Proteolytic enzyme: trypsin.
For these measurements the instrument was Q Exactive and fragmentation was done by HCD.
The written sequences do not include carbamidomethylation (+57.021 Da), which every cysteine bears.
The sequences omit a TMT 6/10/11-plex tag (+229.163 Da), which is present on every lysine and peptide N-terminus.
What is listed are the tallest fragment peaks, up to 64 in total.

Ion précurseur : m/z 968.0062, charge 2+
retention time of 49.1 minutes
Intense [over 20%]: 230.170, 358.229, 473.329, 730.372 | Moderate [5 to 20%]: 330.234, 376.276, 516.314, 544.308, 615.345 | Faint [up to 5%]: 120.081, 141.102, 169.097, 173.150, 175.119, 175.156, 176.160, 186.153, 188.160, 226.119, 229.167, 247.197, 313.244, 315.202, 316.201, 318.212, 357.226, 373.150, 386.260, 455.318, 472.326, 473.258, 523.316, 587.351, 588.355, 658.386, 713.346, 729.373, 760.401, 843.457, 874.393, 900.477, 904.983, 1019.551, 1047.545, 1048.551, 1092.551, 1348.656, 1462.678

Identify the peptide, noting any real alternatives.
QWADIGFQGDDPK
Confidence: 99%

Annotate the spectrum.
* 376.276 = y1
* 473.329 = y2
* 588.355 = y3
* 760.401 = y5
* 1092.551 = y8
* 358.229 = b1
* 544.308 = b2
* 615.345 = b3
* 730.372 = b4
* 843.457 = b5
* 900.477 = b6
* 1047.545 = b7
* 1462.678 = b11
* 455.318 = y2-H2O
* 713.346 = b4-NH3
* 330.234 = a1
* 516.314 = a2
* 587.351 = a3
* 1019.551 = a7
* 373.150 = int WAD
* 120.081 = immonium F
* 230.170 = cleaved tag
* 1048.551 = b7 13C

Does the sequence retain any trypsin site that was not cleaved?
Count: 0.

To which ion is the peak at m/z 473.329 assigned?
At m/z 473.329 the ion is y2, which denotes the last 2 residues (PK), charge 1+.